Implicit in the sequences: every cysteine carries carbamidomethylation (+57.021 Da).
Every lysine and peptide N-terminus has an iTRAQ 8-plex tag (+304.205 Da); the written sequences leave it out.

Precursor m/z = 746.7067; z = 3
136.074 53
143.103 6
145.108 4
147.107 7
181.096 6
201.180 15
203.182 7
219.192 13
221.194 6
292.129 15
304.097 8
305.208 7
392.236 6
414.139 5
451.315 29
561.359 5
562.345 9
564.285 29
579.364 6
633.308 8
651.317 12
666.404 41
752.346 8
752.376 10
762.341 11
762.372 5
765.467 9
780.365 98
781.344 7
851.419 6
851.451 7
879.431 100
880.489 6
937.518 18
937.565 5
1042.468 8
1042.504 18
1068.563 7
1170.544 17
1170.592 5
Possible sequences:
1. SGDSEVYQMGDVSQK, probability 99%
Modified residues: only the fixed ones; Elemental formula: C80[13C]14H152N24[15N]2O34S; Calculated monoisotopic mass: 2237.1095 Da; Error: -5.0 ppm; Share of listed intensity explained: 78%; Bond coverage: 13 of 14; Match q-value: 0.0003; Protein match: Single-stranded DNA-binding protein, mitochondrial (Ssbp1, Q9CYR0); Protein's organism: Mus musculus; Observed mass: 2237.098 Da; Order not fixed by the main ion series: G2-D3
Matched peaks:
Y immonium: 136.074
internal-YQ: 292.129
whole tag: 305.208
b1: 392.236
y1: 451.315
y2-H2O: 561.359
y2-NH3: 562.345
b3: 564.285
y2: 579.364
b4-H2O: 633.308
b4: 651.317
y3: 666.404
b5-H2O: 762.372
y4: 765.467
b5: 780.365
b6: 879.431
y5: 880.489
y6: 937.518
b7: 1042.504
y7: 1068.563
b8: 1170.544

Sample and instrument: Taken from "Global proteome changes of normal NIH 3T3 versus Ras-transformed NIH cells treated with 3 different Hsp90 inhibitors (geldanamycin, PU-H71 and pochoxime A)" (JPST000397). The biological source of the sample is Mus musculus. Recorded for this sample: material: cultured fibroblast cells; time: 24 h treatment; medium: DMEM with 10% fetal bovine serum; mixed in run: normal NIH-3T3 and Ras-transformed NIH-3T3 cells treated with vehicle (DMSO), geldanamycin, PU-H71 or pochoxime A. Proteolysis: trypsin. Instrument = TripleTOF 5600.